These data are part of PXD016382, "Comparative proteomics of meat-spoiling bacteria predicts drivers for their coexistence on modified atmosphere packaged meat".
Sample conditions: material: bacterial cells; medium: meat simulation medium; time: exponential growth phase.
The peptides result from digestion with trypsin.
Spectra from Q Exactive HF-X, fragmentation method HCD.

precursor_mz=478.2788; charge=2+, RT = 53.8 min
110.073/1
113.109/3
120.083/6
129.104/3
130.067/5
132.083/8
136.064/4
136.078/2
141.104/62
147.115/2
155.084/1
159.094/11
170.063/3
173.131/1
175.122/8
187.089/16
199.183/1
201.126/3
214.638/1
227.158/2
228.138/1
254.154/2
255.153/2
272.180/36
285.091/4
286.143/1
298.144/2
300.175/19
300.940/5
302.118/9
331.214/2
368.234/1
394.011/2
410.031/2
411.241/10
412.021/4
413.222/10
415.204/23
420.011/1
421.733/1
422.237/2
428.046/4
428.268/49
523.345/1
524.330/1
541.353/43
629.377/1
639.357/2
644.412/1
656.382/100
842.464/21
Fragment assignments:
175.122 → y_1
331.214 → y_3
428.268 → y_4
214.638 → y_4++
541.353 → y_5
656.382 → y_6
842.464 → y_7
421.733 → y_7++
300.175 → b_2
415.204 → b_3
411.241 → y_4-NH3
524.330 → y_5-NH3
639.357 → y_6-NH3
413.222 → y_7-NH3++
272.180 → a_2
155.084 → int. PG
254.154 → int. PGV
302.118 → int. WD
159.094 → imm W
Hits:
1. LWDLPGVR	0.99
Modified residues: none
Error: +15.0 ppm
Explained intensity: 69%
Bond coverage: 6 of 7
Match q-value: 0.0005
Order taken from the database: G6-V7